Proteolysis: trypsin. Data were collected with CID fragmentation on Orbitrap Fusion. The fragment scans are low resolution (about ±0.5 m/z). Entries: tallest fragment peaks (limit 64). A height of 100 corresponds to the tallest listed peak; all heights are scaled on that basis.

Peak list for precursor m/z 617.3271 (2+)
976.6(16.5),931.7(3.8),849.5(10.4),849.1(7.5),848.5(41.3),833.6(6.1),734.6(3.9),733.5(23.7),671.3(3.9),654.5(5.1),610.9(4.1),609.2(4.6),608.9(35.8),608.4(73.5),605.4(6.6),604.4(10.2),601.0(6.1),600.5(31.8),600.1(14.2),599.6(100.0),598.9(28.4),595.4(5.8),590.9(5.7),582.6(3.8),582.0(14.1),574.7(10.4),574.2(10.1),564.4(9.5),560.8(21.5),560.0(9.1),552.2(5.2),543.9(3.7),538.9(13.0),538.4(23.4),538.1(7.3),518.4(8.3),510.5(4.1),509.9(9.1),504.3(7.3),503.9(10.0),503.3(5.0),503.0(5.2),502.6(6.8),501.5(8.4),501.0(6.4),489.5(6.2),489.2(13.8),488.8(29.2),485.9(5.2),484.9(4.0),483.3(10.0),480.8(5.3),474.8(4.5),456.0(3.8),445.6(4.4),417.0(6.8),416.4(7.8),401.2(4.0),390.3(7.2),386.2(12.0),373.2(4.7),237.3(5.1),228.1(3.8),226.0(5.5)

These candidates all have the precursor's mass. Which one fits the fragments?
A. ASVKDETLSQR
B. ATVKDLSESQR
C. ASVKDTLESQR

ASVKDETLSQR, labeled A.

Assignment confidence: confident
Identified fragments: 390.3 (y3); 503.3 (y4); 604.4 (y5); 733.5 (y6); 848.5 (y7); 976.6 (y8); 488.8 (y8++); 538.4 (y9++); 582.0 (y10++); 386.2 (b4); 501.5 (b5); 373.2 (y3-NH3); 483.3 (b5-H2O); 608.4 (precursor-H2O++); 734.6 (y6 13C)